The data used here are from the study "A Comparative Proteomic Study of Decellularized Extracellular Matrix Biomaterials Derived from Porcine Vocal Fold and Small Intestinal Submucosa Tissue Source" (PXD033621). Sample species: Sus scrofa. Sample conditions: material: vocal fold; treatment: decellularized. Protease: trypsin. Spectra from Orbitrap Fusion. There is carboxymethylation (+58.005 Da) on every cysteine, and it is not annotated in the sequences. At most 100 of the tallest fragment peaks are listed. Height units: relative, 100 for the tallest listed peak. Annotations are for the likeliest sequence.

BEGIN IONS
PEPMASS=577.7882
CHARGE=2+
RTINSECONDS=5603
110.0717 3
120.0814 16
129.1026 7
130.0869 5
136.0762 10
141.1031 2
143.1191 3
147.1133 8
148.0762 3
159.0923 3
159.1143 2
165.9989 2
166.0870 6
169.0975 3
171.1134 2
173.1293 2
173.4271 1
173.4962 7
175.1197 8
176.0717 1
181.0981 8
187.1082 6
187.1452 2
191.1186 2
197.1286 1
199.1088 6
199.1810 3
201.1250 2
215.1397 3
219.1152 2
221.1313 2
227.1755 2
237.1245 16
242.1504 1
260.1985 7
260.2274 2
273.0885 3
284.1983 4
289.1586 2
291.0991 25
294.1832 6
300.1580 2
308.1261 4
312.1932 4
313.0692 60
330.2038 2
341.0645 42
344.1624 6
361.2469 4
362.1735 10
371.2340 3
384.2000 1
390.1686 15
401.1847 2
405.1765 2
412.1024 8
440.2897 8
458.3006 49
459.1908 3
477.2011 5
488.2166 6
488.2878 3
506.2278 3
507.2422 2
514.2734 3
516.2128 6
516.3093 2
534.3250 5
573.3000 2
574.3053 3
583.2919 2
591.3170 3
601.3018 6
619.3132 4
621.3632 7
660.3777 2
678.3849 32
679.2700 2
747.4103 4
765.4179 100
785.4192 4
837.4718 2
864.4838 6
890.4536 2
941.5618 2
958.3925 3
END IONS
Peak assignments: y1 (147.11), y2 (260.20), y3 (361.25), y4 (458.30), y5 (621.36), y6 (678.38), y7 (765.42), y8 (864.48), b1 (176.07), b2 (291.10), b3 (390.17), b4 (477.20), y1-H2O (129.10), y1-NH3 (130.09), y4-H2O (440.29), y6-H2O (660.38), y7-H2O (747.41), b2-H2O (273.09), b4-H2O (459.19), b5-H2O (516.21), b6-H2O (679.27), a1 (148.08), a3 (362.17), int. VS-CO (159.11), int. VS-H2O (169.10), int. PT-CO (171.11), int. PT-H2O (181.10), int. VS (187.11), int. TI-CO (187.15), int. TI-H2O (197.13), int. PT (199.11), int. TI (215.14), int. PTI-H2O (294.18), int. SGY (308.13), int. PTI (312.19), int. SGYP (405.18), F immonium (120.08), Y immonium (136.08)
Likeliest peptide: [+27.9949]-FDVSGYPTIK
Posterior probability: 45%
Runners-up: [+27.9949]-FDVSGYPTLK, 45%
Measured neutral mass: 1153.562 Da